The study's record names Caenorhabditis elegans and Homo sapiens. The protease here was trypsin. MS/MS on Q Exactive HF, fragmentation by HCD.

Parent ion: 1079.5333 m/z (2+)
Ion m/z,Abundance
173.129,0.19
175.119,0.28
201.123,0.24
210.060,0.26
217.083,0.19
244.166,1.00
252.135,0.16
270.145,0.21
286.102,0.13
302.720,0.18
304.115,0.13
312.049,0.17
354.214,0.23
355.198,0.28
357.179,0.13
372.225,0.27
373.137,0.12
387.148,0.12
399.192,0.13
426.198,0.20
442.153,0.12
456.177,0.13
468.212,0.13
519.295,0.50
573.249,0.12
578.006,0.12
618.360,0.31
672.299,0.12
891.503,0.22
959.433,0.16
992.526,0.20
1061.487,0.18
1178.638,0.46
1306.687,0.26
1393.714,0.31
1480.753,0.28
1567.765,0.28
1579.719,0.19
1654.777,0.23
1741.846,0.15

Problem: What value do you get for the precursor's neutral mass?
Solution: First m/z − 1.00728, then × 2: 2157.052 Da.

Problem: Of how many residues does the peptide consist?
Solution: A total of 21 residues.

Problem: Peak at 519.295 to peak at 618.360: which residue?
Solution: Measured gap 99.065 versus residue mass 99.068: a match to valine (V).

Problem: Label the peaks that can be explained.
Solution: [(244.17, "y2 +PK"), (372.23, "y3 +Q"), (519.30, "y4 +F"), (618.36, "y5 +V"), (891.50, "y8 +SSV"), (992.53, "y9 +T"), (1178.64, "y11 +VS"), (1306.69, "y12 +Q"), (1393.71, "y13 +S"), (1480.75, "y14 +S"), (1741.85, "y17 +SSS"), (201.12, "b2 +VT"), (354.21, "y3-H2O"), (355.20, "y3-NH3"), (270.15, "b3-H2O"), (399.19, "b4-H2O"), (573.25, "b6-H2O"), (1061.49, "b11-H2O"), (173.13, "a2"), (217.08, "internal SE"), (286.10, "internal SES-H2O"), (304.12, "internal SES")]

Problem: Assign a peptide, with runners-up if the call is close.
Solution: VTSESSSSSQVSTSSVVFQPK
Assignment confidence: confident

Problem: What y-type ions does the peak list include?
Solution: y2, y3, y4, y5, y8, y9, y11, y12, y13, y14 and y17.